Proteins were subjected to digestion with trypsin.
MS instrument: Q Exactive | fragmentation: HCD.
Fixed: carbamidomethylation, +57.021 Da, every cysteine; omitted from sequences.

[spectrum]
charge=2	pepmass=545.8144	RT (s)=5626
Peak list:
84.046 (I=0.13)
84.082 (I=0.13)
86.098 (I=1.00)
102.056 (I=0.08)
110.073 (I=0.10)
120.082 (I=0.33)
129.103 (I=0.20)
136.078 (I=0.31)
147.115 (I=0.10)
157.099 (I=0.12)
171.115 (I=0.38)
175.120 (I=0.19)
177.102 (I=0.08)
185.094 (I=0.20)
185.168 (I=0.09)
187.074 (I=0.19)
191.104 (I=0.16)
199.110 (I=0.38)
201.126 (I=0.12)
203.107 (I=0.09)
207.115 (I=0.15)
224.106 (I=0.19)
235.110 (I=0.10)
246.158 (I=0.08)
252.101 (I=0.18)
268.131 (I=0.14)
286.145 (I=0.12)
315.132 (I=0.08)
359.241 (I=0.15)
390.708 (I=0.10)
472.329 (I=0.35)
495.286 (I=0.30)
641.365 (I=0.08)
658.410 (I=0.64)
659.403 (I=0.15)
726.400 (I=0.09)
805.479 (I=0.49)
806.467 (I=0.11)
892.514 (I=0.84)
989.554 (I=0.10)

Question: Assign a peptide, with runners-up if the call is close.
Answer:
1. TPSFWILAR (0.99)

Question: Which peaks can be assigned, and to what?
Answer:
ion	m/z
y1	175.12
y2	246.16
y3	359.24
y4	472.33
y5	658.41
y6	805.48
y7	892.51
y8++	495.29
b2	199.11
b3	286.15
b3-H2O	268.13
a2	171.12
int. PS-CO	157.10
int. PS	185.09
int. SF-CO	207.12
int. SF	235.11
immonium L/I	86.10
immonium F	120.08

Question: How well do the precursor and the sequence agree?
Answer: Theory gives m/z 545.8058; the error is then +15.7 ppm.